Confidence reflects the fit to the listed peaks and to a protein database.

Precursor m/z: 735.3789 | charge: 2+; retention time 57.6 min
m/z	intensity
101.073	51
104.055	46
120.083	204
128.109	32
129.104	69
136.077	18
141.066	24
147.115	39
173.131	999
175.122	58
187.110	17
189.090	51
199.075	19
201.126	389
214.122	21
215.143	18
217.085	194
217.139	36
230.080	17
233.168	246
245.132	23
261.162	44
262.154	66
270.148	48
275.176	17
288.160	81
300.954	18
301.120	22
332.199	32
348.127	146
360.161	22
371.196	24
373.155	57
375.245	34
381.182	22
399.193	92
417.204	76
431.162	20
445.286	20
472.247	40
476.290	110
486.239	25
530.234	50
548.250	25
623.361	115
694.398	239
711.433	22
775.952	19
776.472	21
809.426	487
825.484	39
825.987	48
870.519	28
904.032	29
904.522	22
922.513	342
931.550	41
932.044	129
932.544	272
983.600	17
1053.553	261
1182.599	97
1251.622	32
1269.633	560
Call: TVSEMIDAFTISR 0.65 / TVSEMIDAFTLSR 0.30
These differ only by I and L, which have the same mass.
Neutral mass: 1468.743 Da
Marked peaks (first sequence):
104.055 → immonium M
120.083 → immonium F
173.131 → a2
175.122 → y1
187.110 → int. VS
189.090 → int. SE-CO
199.075 → int. SE-H2O
201.126 → b2
215.143 → int. TI
217.085 → int. SE
262.154 → y2
270.148 → b3-H2O
288.160 → b3
348.127 → int. SEM
360.161 → int. MID
375.245 → y3
399.193 → b4-H2O
417.204 → b4
476.290 → y4
530.234 → b5-H2O
548.250 → b5
623.361 → y5
694.398 → y6
809.426 → y7
922.513 → y8
1053.553 → y9
1182.599 → y10
1251.622 → y11-H2O
1269.633 → y11

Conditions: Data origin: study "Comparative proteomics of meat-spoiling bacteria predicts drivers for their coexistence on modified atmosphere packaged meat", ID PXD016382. Conditions of this sample: material: bacterial cells; medium: meat simulation medium; time: exponential growth phase. Digest: trypsin. MS2 spectra: HCD, acquired on Q Exactive HF-X.